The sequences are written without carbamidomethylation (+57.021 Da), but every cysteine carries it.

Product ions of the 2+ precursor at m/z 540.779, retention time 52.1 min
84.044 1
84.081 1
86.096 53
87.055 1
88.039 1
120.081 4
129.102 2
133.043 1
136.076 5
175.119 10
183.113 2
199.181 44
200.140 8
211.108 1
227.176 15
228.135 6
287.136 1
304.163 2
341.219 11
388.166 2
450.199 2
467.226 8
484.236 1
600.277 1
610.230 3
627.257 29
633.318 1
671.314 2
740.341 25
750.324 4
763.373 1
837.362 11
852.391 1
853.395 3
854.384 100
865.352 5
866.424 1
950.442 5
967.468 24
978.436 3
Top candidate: ILNLCYER
Posterior probability: 0.99
Modified residues: only the fixed ones
Formula: C47H77N13O14S
Calculated monoisotopic mass: 1079.5434 Da
Explained intensity: 91%
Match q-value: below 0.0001
Organism: Pisum sativum
Neutral mass: 1079.543 Da
Stretches of unproven order: none
Peak assignments:
84.044  Imm-E-H2O
86.096  Imm-L/I
87.055  Imm-N
133.043  Imm-C(cam)
136.076  Imm-Y
175.119  y1
199.181  a2
200.140  internal-LN-CO
227.176  b2
228.135  internal-LN
287.136  y2-NH3
304.163  y2
341.219  b3
388.166  internal-NLC
450.199  y3-NH3
467.226  y3
484.236  y7^2
610.230  y4-NH3
627.257  y4
740.341  y5
837.362  y6-NH3
854.384  y6
950.442  y7-NH3
967.468  y7

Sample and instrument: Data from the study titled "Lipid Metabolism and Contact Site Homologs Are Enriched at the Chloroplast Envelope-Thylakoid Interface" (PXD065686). The biological material was derived from Lathyrus oleraceus. Conditions of this sample: material: chloroplast membrane fraction; extract: sucrose gradient membrane fraction, in-gel tryptic digest. Proteolysis: trypsin. Source instrument: Orbitrap Eclipse.